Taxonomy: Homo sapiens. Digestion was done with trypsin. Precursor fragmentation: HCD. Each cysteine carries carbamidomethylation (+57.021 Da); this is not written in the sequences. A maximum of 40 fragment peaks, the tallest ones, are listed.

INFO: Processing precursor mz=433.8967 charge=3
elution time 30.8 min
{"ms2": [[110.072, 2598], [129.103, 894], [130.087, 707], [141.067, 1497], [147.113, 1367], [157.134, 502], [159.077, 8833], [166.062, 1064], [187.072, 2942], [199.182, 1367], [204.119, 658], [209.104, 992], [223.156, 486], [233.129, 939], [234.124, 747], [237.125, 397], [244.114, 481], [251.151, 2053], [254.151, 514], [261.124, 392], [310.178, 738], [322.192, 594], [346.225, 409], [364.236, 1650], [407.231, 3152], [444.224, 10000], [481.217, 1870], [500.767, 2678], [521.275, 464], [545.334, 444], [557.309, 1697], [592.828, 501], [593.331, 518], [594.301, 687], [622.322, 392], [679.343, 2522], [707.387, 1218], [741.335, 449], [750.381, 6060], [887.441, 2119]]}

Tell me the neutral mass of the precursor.
1298.668 Da, calculated as (m/z − 1.00728) × 3.

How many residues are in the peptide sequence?
Peptide length = 12 residues.

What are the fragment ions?
147.113 is y1 | 310.178 is y2 | 407.231 is y3 | 204.119 is y3(2+) | 521.275 is y4 | 622.322 is y5 | 679.343 is y6 | 750.381 is y7 | 887.441 is y8 | 444.224 is y8(2+) | 500.767 is y9(2+) | 557.309 is y10(2+) | 592.828 is y11(2+) | 187.072 is b2 | 129.103 is y1-18 | 130.087 is y1-17 | 159.077 is a2 | 209.104 is internal-HA | 223.156 is internal-IH-28 | 233.129 is internal-PY-28 | 251.151 is internal-IH | 261.124 is internal-PY | 322.192 is internal-IHA | 364.236 is internal-LIH | 110.072 is imm H | 593.331 is y11(2+) M+1

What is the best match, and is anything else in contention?
1. DALIHAGTNPYK (prob. 99%)